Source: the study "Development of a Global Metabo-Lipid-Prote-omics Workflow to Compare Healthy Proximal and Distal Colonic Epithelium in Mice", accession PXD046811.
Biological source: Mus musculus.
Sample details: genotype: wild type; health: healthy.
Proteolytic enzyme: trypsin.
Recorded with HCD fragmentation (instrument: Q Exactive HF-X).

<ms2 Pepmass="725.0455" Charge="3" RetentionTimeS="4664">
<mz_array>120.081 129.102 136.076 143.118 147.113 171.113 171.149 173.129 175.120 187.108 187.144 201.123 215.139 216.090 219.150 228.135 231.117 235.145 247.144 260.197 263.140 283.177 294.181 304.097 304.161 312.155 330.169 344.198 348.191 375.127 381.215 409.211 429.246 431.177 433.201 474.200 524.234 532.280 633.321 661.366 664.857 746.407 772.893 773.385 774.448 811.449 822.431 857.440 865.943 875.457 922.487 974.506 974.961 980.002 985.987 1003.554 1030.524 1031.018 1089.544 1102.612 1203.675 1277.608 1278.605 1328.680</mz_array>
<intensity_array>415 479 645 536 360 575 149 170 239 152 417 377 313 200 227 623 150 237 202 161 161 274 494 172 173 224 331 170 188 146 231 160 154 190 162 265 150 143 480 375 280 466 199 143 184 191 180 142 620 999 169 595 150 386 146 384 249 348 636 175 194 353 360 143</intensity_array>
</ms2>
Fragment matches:
ion	m/z
y1-H2O	129.102
imm Y	136.076
y1	147.113
a2	187.144
b2	215.139
b3-H2O	312.155
b3	330.169
y11++	664.857
y13++	772.893
y7	811.449
y14++	822.431
y15++	865.943
y16++	922.487
y8	974.506
y17++	980.002
y18++	1030.524
y18++ iso1	1031.018
y9	1102.612
Top hit: LTDISVTDPEKYPHMLSVK
Probability correct: 99%
Molecular formula: C97H157N23O31S | Mass error: +0.5 ppm | Cleavages seen: 11 of 18 | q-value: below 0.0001 | Organism: Mus musculus | Measured neutral mass: 2172.115 Da | Order not fixed by the main ion series: T7-D8, P9-E10, P13-V18
Probable second peptide in the scan: FVTVQTISGTGALR, 2+, precursor 725.41. Ions: y1 175.120, b2 247.144, b3 348.191, y7 661.366, y8 774.448, y10 1003.554, y12 1203.675